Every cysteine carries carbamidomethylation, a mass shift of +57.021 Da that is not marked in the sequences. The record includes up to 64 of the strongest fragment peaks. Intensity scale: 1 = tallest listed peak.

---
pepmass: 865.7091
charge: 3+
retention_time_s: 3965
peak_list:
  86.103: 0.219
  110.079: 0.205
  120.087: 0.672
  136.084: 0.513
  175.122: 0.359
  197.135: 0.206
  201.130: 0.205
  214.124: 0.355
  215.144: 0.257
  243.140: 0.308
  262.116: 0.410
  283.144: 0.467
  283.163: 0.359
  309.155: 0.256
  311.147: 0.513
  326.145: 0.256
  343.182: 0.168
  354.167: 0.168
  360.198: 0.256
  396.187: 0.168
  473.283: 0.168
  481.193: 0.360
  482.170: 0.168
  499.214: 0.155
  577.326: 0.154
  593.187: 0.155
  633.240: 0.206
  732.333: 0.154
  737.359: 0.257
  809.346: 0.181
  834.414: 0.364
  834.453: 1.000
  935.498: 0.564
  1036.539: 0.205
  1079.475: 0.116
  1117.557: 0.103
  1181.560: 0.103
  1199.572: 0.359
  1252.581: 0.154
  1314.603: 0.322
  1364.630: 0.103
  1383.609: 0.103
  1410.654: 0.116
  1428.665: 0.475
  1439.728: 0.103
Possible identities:
1) YFNVAGACM(ox)HNDYTTPYTLGQR | 90%
Modified residues: oxidation on M9
Formula: C113H163N31O36S2
Calculated monoisotopic mass: 2594.1318 Da
Precursor mass error: -10.2 ppm
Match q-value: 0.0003
Measured neutral mass: 2594.105 Da
Order not fixed by the main ion series: Y1-F2, N3-H10, P16-T18, G20-Q21
Annotated peaks: 175.122 = y1; 262.116 = int(FN); 283.144 = a2; 311.147 = b2; 343.182 = y3-17; 360.198 = y3; 473.283 = y4; 481.193 = int(DYTT); 834.453 = y7; 935.498 = y8; 1036.539 = y9; 1181.560 = y10-18; 1199.572 = y10; 1314.603 = y11; 1410.654 = y12-18; 1428.665 = y12

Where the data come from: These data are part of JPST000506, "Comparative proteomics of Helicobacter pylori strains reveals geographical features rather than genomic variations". The sample: organism: Helicobacter pylori. Protease: trypsin.